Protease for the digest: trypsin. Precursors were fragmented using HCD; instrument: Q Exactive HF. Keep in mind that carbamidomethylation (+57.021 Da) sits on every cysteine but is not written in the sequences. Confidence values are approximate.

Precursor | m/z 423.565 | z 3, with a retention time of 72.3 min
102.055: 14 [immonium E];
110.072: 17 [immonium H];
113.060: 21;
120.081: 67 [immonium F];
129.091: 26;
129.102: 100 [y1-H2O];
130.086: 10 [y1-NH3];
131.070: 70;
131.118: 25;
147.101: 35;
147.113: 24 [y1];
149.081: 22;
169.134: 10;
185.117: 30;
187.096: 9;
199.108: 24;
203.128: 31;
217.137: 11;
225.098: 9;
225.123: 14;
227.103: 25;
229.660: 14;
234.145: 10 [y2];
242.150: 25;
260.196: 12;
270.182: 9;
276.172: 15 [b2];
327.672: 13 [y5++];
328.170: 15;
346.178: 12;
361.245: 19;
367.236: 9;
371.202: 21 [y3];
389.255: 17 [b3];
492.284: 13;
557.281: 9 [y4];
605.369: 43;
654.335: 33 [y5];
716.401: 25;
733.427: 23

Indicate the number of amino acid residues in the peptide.
10 residues in total.

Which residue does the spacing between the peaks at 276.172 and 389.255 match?
The gap amounts to 113.083; the matching residue is leucine or isoleucine (L/I) at residue mass 113.084.

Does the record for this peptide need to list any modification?
No.

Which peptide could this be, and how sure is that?
1. FKLPEPWHSK, 99%
Probable second peptide in the scan: IQLMTLK, charge 2, m/z 423.76; its peaks: b2 = 242.150 | y2 = 260.196 | y3 = 361.245 | y4 = 492.284 | y5 = 605.369 | y6 = 733.427